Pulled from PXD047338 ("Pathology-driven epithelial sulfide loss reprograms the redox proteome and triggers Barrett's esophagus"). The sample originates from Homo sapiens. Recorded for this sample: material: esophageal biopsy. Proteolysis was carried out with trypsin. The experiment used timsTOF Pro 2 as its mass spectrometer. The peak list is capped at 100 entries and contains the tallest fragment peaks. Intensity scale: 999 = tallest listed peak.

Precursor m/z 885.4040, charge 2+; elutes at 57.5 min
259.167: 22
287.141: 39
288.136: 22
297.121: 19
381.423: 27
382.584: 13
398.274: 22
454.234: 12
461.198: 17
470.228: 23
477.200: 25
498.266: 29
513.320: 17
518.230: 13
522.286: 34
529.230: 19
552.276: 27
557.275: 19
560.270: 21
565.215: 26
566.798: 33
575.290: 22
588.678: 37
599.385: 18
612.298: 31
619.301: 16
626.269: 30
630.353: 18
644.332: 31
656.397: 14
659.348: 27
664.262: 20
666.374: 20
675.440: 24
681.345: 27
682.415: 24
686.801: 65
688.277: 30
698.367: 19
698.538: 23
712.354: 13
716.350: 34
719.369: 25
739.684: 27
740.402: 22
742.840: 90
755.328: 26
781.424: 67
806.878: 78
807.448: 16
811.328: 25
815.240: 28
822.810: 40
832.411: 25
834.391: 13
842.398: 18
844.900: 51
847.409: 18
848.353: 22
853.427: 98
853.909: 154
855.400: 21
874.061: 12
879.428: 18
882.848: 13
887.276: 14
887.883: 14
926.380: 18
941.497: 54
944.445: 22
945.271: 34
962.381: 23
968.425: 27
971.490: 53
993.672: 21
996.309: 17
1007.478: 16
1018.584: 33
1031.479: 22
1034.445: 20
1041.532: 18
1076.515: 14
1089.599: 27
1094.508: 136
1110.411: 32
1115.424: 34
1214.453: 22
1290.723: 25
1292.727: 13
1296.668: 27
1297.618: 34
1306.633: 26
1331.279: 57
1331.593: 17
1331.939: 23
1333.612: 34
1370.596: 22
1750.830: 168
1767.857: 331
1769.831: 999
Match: SAQIM[Oxidation]ESQYGHLFDK (90%)
PTMs: oxidation on M5 | Calculated mass: 1768.8090 Da | Error: -8.8 ppm | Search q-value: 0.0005 | Source protein: MAGUK p55 subfamily member 7 (MPP7, Q5T2T1) | Order not fixed by the main ion series: S1-I4, Y9-G10, L12-K15
Labelled peaks:
522.286 y4+
659.348 y5+
879.428 y7+
1007.478 y8+
1094.508 y9+
612.298 y10++
1370.596 y11+
698.367 y6-H2O+
1076.515 y9-H2O+
529.230 b5-H2O+